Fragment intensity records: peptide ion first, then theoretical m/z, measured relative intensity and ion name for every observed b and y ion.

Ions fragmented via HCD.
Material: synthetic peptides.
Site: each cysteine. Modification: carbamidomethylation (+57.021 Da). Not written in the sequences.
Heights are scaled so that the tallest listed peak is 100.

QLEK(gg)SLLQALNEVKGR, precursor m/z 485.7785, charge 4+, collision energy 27
230.156, 4 "y4(2+)"
232.140, 9 "y2"
242.150, 13 "b2"
338.861, 7 "y9(3+)"
351.698, 7 "y6(2+)"
360.235, 10 "y3"
376.556, 12 "y10(3+)"
407.227, 2 "b6(2+)"
408.240, 20 "y7(2+)"
443.261, 6 "y12(3+)"
443.759, 83 "y8(2+)"
459.304, 8 "y4"
463.769, 3 "b7(2+)"
507.788, 100 "y9(2+)"
523.974, 4 "y13(3+)"
564.330, 79 "y10(2+)"
566.988, 5 "y14(3+)"
588.346, 8 "y5"
604.683, 5 "y15(3+)"
620.872, 8 "y11(2+)"
664.388, 10 "y12(2+)"
702.389, 17 "y6"
813.446, 5 "b6"
815.473, 12 "y7"
886.510, 13 "y8"
1014.569, 2 "y9"

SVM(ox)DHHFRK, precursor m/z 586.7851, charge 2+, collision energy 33
147.113, 27 "y1"
187.108, 55 "b2"
303.214, 34 "y2"
334.143, 16 "b3"
362.704, 91 "y5(2+)"
420.217, 14 "y6(2+)"
449.170, 18 "b4"
450.282, 52 "y3"
493.735, 59 "y7(2+)"
513.732, 59 "b8(2+)"
723.288, 18 "b6"
724.400, 100 "y5"
839.427, 70 "y6"
986.463, 32 "y7"

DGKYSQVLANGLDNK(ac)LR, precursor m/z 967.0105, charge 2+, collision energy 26
175.119, 17 "y1"
288.203, 6 "y2"
301.151, 15 "b3"
464.214, 29 "b4"
551.246, 15 "b5"
572.352, 25 "y4"
679.305, 15 "b6"
687.378, 17 "y5"
778.373, 34 "b7"
800.462, 5 "y6"
857.484, 35 "y7"
880.986, 14 "y15(2+)"
891.457, 30 "b8"
909.497, 54 "y16(2+)"
962.494, 23 "b9"
971.527, 53 "y8"
1042.564, 72 "y9"
1076.537, 7 "b10"
1155.648, 100 "y10"
1254.716, 44 "y11"
1361.670, 7 "b13"
1382.775, 18 "y12"
1469.807, 44 "y13"
1632.870, 19 "y14"

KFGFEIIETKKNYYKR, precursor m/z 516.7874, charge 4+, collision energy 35
175.119, 59 "y1"
276.171, 6 "b2"
291.164, 1 "y6(3+)"
303.214, 12 "y2"
305.155, 2 "b5(2+)"
315.174, 6 "y4(2+)"
333.192, 5 "b3"
367.545, 10 "y8(3+)"
372.195, 1 "y5(2+)"
410.559, 1 "y9(3+)"
436.243, 20 "y6(2+)"
448.254, 17 "y10(3+)"
466.277, 17 "y3"
479.270, 1 "b12(3+)"
480.261, 21 "b4"
485.949, 2 "y11(3+)"
500.290, 29 "y7(2+)"
550.814, 76 "y8(2+)"
596.993, 2 "y14(3+)"
597.332, 15 "b10(2+)"
609.303, 68 "b5"
615.336, 100 "y9(2+)"
629.341, 22 "y4"
646.016, 4 "y15(3+)"
671.878, 90 "y10(2+)"
718.401, 2 "b12(2+)"
722.387, 56 "b6"
728.420, 17 "y11(2+)"
743.383, 51 "y5"
792.941, 16 "y12(2+)"
835.471, 6 "b7"
866.475, 6 "y13(2+)"
871.478, 46 "y6"
894.986, 7 "y14(2+)"
999.573, 11 "y7"
1100.621, 7 "y8"
1229.664, 4 "y9"

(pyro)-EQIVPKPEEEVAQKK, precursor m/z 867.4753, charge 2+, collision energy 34
147.113, 7 "y1"
240.098, 44 "b2"
275.208, 17 "y2"
353.182, 100 "b3"
403.266, 7 "y3"
452.250, 14 "b4"
474.303, 15 "y4"
529.280, 16 "y9(2+)"
573.372, 10 "y5"
581.293, 5 "b10(2+)"
593.327, 7 "y10(2+)"
641.854, 23 "y11(2+)"
691.388, 5 "y12(2+)"
702.414, 6 "y6"
831.457, 6 "y7"
960.500, 3 "y8"
1057.552, 82 "y9"
1161.579, 6 "b10"
1185.647, 7 "y10"
1260.647, 1 "b11"
1282.700, 73 "y11"
1331.684, 1 "b12"
1381.769, 3 "y12"
1459.743, 2 "b13"

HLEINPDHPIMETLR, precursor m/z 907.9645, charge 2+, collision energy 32
175.119, 14 "y1"
251.150, 100 "b2"
288.203, 3 "y2"
380.193, 49 "b3"
389.251, 12 "y3"
493.277, 30 "b4"
498.768, 5 "y8(2+)"
518.293, 6 "y4"
604.808, 13 "y10(2+)"
607.320, 41 "b5"
649.334, 7 "y5"
661.830, 6 "y11(2+)"
704.373, 2 "b6"
713.843, 1 "b12(2+)"
718.372, 4 "y12(2+)"
762.418, 3 "y6"
782.893, 12 "y13(2+)"
819.400, 15 "b7"
839.435, 10 "y14(2+)"
859.471, 59 "y7"
956.458, 10 "b8"
996.530, 95 "y8"
1053.511, 1 "b9"
1111.556, 8 "y9"
1166.595, 2 "b10"
1208.609, 70 "y10"
1322.652, 35 "y11"
1426.678, 2 "b12"
1435.736, 20 "y12"
1564.779, 22 "y13"
1677.863, 4 "y14"

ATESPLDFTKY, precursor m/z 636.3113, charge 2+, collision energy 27
173.092, 100 "b2"
182.081, 35 "y1"
302.135, 15 "b3"
310.176, 32 "y2"
389.167, 24 "b4"
411.224, 21 "y3"
442.232, 12 "y7(2+)"
558.292, 19 "y4"
599.304, 2 "b6"
673.319, 16 "y5"
786.403, 6 "y6"
883.456, 42 "y7"
970.488, 16 "y8"
1099.531, 5 "y9"

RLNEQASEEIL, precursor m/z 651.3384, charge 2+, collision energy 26
132.102, 6 "y1"
245.186, 11 "y2"
356.690, 3 "b6(2+)"
400.206, 2 "b7(2+)"
464.728, 6 "b8(2+)"
513.278, 2 "b4"
529.249, 16 "b9(2+)"
585.791, 2 "b10(2+)"
641.337, 6 "b5"
712.374, 16 "b6"
799.406, 12 "b7"
928.448, 26 "b8"
1057.491, 100 "b9"
1170.575, 10 "b10"

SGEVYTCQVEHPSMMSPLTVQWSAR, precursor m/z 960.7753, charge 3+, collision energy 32
145.061, 29 "b2"
175.119, 7 "y1"
246.156, 3 "y2"
274.103, 100 "b3"
333.188, 6 "y3"
373.172, 22 "b4"
519.267, 12 "y4"
529.293, 6 "y9(2+)"
536.235, 4 "b5"
572.809, 2 "y10(2+)"
637.283, 3 "b6"
647.326, 16 "y5"
746.394, 13 "y6"
795.892, 5 "y14(2+)"
847.442, 23 "y7"
864.421, 7 "y15(2+)"
925.372, 1 "b8"
928.943, 3 "y16(2+)"
978.477, 4 "y17(2+)"
1017.442, 4 "b18(2+)"
1024.440, 1 "b9"
1042.506, 3 "y18(2+)"
1057.579, 42 "y9"
1122.522, 13 "y19(2+)"
1144.611, 22 "y10"
1173.045, 27 "y20(2+)"
1254.577, 38 "y21(2+)"
1275.651, 14 "y11"
1290.542, 3 "b11"
1304.111, 6 "y22(2+)"
1387.595, 1 "b12"
1406.692, 5 "y12"
1493.724, 8 "y13"
1590.777, 65 "y14"
1727.836, 9 "y15"
1856.878, 4 "y16"

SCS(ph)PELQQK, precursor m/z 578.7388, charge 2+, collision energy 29
147.113, 11 "y1"
248.070, 62 "b2"
275.171, 15 "y2"
371.708, 25 "y6(2+)"
403.230, 19 "y3"
415.068, 16 "b3"
516.314, 33 "y4"
535.223, 15 "y8(2+)"
641.164, 7 "b5"
645.357, 16 "y5"
742.409, 100 "y6"
754.248, 3 "b6"
909.408, 33 "y7"

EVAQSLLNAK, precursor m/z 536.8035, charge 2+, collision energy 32
147.113, 7 "y1"
218.150, 13 "y2"
229.118, 31 "b2"
300.155, 4 "b3"
332.193, 35 "y3"
387.229, 4 "y7(2+)"
422.748, 2 "y8(2+)"
445.277, 34 "y4"
558.361, 23 "y5"
645.393, 100 "y6"
773.452, 25 "y7"
844.489, 79 "y8"
943.557, 1 "y9"